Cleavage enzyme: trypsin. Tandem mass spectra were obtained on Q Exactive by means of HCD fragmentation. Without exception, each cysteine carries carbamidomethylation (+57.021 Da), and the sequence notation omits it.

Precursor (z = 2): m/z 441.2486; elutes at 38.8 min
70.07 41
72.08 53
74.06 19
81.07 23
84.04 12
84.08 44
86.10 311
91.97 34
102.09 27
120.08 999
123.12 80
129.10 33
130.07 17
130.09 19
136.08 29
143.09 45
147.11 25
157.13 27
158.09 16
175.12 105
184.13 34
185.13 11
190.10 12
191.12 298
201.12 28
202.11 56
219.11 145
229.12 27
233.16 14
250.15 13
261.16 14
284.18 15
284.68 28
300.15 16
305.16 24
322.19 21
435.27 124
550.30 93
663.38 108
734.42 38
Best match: FALDLFR 0.95
PTMs: none; Calculated mass: 880.4807 Da; Mass error: +2.2 ppm; Order not shown by the fragments: none
What each peak is: 175.12 -> y1; 322.19 -> y2; 435.27 -> y3; 550.30 -> y4; 663.38 -> y5; 734.42 -> y6; 219.11 -> b2; 158.09 -> y1-NH3; 305.16 -> y2-NH3; 191.12 -> a2; 157.13 -> internal-AL-CO; 185.13 -> internal-AL; 201.12 -> internal-LD-CO; 229.12 -> internal-LD; 233.16 -> internal-LF-CO; 261.16 -> internal-LF; 300.15 -> internal-ALD; 86.10 -> imm L/I; 120.08 -> imm F